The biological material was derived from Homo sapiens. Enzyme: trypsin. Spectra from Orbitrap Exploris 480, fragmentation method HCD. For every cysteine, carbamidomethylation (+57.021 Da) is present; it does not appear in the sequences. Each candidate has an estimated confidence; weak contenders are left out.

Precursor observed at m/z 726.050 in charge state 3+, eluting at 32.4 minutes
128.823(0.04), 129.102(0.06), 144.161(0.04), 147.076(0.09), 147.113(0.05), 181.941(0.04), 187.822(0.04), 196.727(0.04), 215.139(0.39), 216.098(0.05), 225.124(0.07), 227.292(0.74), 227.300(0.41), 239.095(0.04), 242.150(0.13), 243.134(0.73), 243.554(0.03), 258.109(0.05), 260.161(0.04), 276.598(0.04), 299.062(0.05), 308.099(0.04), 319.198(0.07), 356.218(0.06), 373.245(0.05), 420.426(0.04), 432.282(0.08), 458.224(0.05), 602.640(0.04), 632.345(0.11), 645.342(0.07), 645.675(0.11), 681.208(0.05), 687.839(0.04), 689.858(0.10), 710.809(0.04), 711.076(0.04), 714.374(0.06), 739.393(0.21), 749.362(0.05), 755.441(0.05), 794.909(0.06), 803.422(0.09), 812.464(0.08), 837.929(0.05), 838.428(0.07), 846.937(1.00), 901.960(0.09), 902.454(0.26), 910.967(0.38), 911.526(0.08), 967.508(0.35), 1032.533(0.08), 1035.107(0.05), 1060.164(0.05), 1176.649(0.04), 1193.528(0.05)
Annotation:
  147.113 y1
  319.198 y3
  432.282 y4
  755.441 y7
  812.464 y8
  911.526 y9
  1176.649 y11
  632.345 y12++
  689.858 y13++
  739.393 y14++
  803.422 y15++
  846.937 y16++
  910.967 y17++
  967.508 y18++
  645.342 y18+++
  243.134 b2
  356.218 b3
  129.102 y1-H2O
  794.909 y15-NH3++
  837.929 y16-H2O++
  838.428 y16-NH3++
  901.960 y17-H2O++
  902.454 y17-NH3++
  225.124 b2-H2O
  215.139 a2
  216.098 internal-QS
  242.150 internal-IQ
  458.224 internal-EIQS
  645.675 y18+++ 13C
Top hit: LEIQSQVDSQHVGHSVLTAK 0.99
Chemical formula: C93H154N28O32; Matched intensity: 68%; Cleavages seen: 14 of 19; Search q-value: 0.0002; Residues the ladder does not order: L1-E2, Q10-H11, H14-V16, T18-A19